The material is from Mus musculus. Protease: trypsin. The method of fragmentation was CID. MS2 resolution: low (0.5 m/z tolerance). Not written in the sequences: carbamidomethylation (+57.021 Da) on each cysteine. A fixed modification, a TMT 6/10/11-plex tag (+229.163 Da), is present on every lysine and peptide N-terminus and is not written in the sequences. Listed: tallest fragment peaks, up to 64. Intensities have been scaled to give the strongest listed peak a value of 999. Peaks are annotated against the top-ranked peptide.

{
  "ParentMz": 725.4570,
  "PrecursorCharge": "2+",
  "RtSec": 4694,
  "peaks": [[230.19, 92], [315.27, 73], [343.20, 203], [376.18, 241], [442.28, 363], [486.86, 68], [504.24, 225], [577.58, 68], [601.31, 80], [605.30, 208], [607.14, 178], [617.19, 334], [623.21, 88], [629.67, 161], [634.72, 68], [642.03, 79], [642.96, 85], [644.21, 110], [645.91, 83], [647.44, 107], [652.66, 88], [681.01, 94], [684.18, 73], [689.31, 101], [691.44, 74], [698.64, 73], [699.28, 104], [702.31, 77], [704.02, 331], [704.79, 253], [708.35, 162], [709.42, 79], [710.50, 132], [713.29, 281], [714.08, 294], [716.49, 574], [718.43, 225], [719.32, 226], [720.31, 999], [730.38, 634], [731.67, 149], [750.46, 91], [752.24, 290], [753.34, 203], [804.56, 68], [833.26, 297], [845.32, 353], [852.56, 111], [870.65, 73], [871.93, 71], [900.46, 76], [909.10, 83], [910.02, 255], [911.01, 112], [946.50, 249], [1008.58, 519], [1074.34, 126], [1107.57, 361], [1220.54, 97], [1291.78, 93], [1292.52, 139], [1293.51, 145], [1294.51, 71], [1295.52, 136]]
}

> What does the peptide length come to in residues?
Residues: 8.

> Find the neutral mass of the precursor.
Subtract 1.00728 from the m/z and multiply the result by 2: 1448.899 Da.

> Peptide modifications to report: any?
No modifications to list.

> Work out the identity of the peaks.
315.27 a1 | 343.20 b1 | 376.18 y1 | 442.28 b2 | 504.24 y2 | 605.30 b3 | 617.19 y3 | 702.31 b4-H2O | 716.49 prec-H2O^2+ | 720.31 b4 | 730.38 y4 | 845.32 y5 | 946.50 b6 | 1008.58 y6 | 1107.57 y7

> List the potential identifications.
#1 LVYDIIQK (near certain)

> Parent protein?
Sodium-dependent neutral amino acid transporter B(0)AT2 (Slc6a15, Q8BG16), residues 405 to 412.

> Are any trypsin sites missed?
No.

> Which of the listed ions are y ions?
y1, y2, y3, y4, y5, y6 and y7.

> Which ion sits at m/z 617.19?
Assignment for m/z 617.19: y3, i.e. the last 3 residues (IQK), charge 1+.